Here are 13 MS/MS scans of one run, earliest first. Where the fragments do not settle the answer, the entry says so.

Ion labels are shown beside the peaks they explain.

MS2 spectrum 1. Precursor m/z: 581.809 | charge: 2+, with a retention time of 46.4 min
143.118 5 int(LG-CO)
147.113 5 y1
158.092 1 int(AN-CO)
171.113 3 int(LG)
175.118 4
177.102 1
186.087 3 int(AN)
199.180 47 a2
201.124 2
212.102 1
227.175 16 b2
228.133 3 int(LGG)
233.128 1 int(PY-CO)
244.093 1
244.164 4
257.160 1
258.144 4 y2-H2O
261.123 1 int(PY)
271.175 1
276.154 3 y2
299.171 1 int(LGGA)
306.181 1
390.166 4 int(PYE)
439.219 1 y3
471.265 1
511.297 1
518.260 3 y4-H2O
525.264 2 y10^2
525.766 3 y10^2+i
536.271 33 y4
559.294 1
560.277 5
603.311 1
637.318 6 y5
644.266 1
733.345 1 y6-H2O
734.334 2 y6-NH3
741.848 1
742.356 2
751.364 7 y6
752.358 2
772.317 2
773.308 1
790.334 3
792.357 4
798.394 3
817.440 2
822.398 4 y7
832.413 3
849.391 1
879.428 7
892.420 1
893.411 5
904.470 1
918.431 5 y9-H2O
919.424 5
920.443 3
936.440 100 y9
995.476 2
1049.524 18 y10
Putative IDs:
#1 ILGGANTPYEK [confident]
Mods: none; Molecular formula: C52H83N13O17; Calculated monoisotopic mass: 1161.6030 Da; Protein: Ubiquitin-conjugating enzyme E2 T (UBE2T, Q9NPD8)

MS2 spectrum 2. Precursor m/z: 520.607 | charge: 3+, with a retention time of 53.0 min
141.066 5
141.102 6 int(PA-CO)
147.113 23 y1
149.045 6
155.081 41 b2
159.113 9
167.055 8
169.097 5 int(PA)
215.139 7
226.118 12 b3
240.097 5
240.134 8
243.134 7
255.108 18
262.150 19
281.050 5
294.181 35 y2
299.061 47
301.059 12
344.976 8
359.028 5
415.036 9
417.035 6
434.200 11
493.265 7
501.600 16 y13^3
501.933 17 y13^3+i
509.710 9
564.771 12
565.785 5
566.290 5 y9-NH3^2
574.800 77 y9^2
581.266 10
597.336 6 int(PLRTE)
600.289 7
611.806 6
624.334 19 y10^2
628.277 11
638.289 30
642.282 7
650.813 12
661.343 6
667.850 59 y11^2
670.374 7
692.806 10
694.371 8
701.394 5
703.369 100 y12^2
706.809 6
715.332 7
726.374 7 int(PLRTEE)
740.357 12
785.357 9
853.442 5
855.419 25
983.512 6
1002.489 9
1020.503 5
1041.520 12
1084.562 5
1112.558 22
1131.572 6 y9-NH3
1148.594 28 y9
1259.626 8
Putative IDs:
#1 GPASVPLRTEEEFK [probable]
Mods: none; Molecular formula: C69H110N18O23; Calculated monoisotopic mass: 1558.7991 Da; Protein: Protein disulfide-isomerase A3 (PDIA3, P30101)

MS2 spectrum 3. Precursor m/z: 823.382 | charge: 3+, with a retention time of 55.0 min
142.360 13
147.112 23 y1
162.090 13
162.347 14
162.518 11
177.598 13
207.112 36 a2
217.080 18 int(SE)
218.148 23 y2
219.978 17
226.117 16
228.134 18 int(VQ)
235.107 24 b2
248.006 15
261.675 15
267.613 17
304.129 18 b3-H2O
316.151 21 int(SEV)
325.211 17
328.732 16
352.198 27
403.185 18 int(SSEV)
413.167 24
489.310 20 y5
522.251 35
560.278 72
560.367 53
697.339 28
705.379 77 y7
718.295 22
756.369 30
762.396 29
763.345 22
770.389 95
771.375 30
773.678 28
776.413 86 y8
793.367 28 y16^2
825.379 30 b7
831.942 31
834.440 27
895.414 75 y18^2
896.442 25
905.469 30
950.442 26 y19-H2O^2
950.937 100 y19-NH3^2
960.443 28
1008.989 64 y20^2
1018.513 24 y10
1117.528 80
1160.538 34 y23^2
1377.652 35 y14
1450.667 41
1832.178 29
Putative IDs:
#1 FSSEVQFGHAGAC[+57.0215]ANQASETAVAK with an M+1 precursor [probable]
Mods: carbamidomethylation on C13; Molecular formula: C104H159N31O37S; Calculated monoisotopic mass: 2466.1234 Da; Protein: ATP-citrate synthase (ACLY, P53396)

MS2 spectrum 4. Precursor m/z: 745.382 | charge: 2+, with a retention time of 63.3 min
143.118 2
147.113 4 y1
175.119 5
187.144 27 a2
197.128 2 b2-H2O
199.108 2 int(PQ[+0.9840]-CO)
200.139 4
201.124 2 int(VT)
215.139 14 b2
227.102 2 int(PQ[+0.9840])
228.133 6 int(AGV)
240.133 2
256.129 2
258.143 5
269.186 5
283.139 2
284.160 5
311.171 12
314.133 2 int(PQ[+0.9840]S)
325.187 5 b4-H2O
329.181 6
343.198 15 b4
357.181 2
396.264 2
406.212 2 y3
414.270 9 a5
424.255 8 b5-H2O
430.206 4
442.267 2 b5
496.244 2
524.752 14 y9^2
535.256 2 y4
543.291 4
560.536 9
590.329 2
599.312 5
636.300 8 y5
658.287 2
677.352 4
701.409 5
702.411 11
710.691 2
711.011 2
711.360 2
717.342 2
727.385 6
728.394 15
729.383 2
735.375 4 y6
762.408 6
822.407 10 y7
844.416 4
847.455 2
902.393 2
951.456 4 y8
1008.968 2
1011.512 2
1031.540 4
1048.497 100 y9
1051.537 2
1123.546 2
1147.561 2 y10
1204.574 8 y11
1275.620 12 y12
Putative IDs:
#1 TIAGVPQ[+0.9840]SVTEC[+57.0215]VK [confident]
Mods: deamidation on Q7 and carbamidomethylation on C12; Molecular formula: C63H108N16O23S; Calculated monoisotopic mass: 1488.7494 Da; Protein: Poly(rC)-binding protein 1 (PCBP1, Q15365)

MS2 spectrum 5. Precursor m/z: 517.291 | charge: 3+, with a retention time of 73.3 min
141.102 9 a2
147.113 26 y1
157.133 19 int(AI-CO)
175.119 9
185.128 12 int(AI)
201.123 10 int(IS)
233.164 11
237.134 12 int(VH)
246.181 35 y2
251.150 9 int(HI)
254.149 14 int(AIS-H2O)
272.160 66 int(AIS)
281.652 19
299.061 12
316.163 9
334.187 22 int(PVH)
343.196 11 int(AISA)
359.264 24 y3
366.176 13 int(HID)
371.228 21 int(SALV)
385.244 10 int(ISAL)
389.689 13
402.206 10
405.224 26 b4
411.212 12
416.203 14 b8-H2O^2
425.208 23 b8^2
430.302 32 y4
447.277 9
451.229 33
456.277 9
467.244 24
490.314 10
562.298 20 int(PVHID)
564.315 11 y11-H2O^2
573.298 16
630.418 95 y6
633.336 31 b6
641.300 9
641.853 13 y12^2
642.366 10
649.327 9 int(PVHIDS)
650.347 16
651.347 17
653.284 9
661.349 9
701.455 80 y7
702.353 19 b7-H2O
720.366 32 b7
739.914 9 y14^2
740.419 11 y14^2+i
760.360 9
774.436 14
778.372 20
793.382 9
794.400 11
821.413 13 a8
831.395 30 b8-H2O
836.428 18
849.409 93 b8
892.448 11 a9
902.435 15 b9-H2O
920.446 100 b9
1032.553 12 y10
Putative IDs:
#1 APVHIDSEAISALVK [confident]
Mods: none; Molecular formula: C69H116N18O22; Calculated monoisotopic mass: 1548.8512 Da; Protein: Sister chromatid cohesion protein PDS5 homolog A (PDS5A, Q29RF7)

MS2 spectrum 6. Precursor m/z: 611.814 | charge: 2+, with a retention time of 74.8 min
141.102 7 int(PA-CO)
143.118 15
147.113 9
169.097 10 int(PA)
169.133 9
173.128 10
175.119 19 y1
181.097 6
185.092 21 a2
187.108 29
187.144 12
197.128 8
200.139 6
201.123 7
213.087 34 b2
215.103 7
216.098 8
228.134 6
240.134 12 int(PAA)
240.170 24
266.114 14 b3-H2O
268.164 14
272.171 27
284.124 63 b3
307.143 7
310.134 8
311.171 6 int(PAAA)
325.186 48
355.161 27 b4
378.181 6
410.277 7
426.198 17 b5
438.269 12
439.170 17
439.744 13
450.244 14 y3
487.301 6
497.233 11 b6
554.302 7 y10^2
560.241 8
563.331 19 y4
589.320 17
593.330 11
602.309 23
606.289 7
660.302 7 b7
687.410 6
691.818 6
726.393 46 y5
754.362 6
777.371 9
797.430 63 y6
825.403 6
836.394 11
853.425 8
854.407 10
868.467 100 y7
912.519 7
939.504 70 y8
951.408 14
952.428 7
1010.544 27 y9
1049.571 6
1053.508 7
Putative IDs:
#1 DPAAAAYLFQR [confident]
Mods: none; Molecular formula: C56H83N15O16; Calculated monoisotopic mass: 1221.6142 Da; Protein: Nuclear receptor corepressor 1 (NCOR1, O75376)

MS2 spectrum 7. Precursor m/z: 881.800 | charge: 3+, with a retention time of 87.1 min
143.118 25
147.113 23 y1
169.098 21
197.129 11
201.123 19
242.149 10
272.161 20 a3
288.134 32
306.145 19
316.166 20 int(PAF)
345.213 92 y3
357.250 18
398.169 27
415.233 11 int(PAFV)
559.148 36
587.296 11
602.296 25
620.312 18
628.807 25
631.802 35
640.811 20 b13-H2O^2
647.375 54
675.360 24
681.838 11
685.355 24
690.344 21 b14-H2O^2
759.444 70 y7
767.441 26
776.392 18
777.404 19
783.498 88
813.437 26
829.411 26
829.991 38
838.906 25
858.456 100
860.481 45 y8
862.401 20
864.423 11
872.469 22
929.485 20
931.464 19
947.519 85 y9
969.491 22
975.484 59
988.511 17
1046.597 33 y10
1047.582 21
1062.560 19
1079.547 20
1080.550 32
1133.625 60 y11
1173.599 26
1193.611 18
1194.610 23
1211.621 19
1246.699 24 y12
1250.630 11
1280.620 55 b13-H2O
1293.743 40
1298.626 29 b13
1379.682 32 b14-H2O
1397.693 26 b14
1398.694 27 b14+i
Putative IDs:
#1 ADLEGLHLSTSSSVISVSTPAFVPTK [probable]
Mods: none; Molecular formula: C117H191N29O40; Calculated monoisotopic mass: 2642.3803 Da; Protein: AP-3 complex subunit beta-1 (AP3B1, O00203)

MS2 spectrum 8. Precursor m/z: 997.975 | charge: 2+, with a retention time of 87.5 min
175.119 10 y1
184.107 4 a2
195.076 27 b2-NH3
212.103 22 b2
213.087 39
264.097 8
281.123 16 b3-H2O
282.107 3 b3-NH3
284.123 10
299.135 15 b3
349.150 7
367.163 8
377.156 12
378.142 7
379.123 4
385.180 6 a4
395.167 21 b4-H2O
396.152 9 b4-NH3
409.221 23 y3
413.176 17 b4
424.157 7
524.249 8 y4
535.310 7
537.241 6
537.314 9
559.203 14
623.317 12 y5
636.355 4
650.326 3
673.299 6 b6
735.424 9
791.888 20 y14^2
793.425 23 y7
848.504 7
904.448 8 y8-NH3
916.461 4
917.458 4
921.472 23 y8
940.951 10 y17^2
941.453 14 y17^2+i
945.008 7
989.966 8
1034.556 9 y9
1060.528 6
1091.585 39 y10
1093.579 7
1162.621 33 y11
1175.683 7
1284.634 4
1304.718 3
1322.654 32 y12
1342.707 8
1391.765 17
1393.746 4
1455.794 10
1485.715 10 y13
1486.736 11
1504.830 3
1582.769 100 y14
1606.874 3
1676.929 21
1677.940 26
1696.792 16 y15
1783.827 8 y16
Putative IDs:
#1 NPSNPYC[+57.0215]AGIQGIVDAYR [confident]
Mods: carbamidomethylation on C7; Molecular formula: C86H131N25O28S; Calculated monoisotopic mass: 1993.9316 Da; Protein: Copine-1 (CPNE1, Q99829)

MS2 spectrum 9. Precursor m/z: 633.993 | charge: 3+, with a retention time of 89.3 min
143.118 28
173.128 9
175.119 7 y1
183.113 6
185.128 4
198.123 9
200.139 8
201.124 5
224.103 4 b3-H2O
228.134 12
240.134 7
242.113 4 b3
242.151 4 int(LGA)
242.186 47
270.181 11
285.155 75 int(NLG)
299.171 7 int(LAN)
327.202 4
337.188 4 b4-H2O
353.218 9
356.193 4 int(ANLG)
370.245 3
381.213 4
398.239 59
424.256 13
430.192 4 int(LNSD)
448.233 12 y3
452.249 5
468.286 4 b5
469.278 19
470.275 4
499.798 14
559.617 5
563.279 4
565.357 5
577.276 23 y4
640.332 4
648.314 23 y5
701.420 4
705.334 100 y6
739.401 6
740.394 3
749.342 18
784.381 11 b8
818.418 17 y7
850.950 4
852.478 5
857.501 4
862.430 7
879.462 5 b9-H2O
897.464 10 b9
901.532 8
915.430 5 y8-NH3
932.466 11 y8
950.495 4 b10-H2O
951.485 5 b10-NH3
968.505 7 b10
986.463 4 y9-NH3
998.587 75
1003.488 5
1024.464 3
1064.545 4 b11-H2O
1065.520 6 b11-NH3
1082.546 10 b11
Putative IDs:
#1 GPSILNSDLANLGAEC[+57.0215]LR [confident]
Mods: carbamidomethylation on C16; Molecular formula: C79H134N24O28S; Calculated monoisotopic mass: 1898.9520 Da; Protein: Ribulose-phosphate 3-epimerase (RPE, Q96AT9)

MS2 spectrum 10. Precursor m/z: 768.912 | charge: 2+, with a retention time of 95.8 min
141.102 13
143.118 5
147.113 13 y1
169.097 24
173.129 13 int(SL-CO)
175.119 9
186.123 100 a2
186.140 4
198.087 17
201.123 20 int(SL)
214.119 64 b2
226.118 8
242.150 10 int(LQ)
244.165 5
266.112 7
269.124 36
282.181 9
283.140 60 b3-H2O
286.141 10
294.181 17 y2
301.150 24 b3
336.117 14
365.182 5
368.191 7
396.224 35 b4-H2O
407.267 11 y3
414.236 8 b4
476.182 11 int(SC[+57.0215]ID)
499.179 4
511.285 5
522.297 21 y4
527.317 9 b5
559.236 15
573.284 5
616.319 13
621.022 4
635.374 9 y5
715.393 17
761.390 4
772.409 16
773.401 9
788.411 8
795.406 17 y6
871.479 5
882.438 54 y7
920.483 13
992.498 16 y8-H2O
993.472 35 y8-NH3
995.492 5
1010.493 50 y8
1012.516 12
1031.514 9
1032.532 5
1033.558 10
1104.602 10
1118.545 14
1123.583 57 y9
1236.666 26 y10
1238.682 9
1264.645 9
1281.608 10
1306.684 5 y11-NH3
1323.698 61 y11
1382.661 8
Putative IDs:
#1 NVSLLQSC[+57.0215]IDLFK [probable]
Mods: carbamidomethylation on C8; Molecular formula: C68H113N17O21S; Calculated monoisotopic mass: 1535.8018 Da; Protein: Sorting nexin-5 (SNX5, Q9Y5X3)

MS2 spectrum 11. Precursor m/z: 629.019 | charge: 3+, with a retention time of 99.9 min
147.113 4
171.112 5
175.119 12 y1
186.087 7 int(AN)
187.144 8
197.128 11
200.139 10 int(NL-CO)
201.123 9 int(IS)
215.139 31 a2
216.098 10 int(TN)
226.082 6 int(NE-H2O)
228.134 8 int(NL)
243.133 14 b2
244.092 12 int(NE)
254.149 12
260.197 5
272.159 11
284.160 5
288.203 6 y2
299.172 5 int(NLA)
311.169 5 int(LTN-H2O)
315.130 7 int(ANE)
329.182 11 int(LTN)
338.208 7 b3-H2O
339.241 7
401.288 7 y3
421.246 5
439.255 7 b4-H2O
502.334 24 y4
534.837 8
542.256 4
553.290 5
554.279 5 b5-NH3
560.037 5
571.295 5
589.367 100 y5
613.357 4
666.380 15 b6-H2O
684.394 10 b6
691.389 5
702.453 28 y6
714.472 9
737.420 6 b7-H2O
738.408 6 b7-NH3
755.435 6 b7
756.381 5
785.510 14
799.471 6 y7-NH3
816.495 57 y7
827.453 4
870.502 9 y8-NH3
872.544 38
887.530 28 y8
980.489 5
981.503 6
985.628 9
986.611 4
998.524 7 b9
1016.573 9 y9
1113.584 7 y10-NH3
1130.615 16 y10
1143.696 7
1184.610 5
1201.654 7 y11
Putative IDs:
#1 EILTNLANEANISTLLR [confident]
Mods: none; Molecular formula: C81H141N23O28; Calculated monoisotopic mass: 1884.0316 Da; Protein: AP-3 complex subunit beta-1 (AP3B1, O00203)

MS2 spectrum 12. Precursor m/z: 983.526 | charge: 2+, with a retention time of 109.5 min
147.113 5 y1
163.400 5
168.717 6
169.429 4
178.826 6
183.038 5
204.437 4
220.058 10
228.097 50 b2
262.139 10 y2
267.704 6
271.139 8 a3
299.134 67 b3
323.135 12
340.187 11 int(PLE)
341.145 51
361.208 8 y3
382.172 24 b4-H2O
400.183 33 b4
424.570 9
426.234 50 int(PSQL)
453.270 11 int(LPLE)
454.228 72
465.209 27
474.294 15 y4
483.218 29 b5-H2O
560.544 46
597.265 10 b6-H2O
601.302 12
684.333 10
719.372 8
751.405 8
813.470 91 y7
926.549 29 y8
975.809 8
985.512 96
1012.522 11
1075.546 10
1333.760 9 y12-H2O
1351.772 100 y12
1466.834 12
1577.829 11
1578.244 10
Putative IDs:
#1 [+42.0106]-ANATTNPSQLLPLELVDK [confident]
Mods: acetylation on the N-terminus; Molecular formula: C86H144N22O30; Calculated monoisotopic mass: 1965.0419 Da; Protein: U6 snRNA-associated Sm-like protein LSm5 (LSM5, Q9Y4Y9)

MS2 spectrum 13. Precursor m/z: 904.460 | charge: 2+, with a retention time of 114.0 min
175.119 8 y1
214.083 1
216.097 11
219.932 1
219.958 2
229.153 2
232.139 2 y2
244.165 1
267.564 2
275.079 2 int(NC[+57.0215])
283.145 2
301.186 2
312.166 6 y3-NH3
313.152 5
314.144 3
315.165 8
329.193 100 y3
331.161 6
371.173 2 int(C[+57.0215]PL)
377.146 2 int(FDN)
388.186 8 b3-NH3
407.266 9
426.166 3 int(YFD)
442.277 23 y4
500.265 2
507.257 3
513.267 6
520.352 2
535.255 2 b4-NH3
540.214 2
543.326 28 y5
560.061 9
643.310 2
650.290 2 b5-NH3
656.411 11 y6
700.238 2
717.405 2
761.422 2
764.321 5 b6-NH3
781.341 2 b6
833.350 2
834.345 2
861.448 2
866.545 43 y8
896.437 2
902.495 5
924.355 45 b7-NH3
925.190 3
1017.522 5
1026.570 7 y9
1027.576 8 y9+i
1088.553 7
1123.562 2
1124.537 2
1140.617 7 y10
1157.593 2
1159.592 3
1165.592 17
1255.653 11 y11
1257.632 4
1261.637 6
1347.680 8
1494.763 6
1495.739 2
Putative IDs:
#1 QIYFDNC[+57.0215]PLLTIPGR with an M+1 precursor [possible]
#2 Q[+0.9840]IYFDNC[+57.0215]PLLTIPGR [possible]
Protein: ATP-dependent RNA helicase DHX15 (DHX15, O43143)

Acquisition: The sample derives from Homo sapiens. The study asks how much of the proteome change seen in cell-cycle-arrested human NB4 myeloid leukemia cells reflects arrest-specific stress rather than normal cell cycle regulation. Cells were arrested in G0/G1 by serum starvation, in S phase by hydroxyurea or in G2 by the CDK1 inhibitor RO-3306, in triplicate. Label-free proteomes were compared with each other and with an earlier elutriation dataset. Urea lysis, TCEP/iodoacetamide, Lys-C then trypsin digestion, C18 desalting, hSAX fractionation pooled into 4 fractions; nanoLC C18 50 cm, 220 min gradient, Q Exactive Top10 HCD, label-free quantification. Sample details: strain: NB4; material: cells; medium: RPMI-1640; method: label-free nanoLC-MS/MS, Q Exactive, Top10 HCD. Precursors were fragmented using HCD.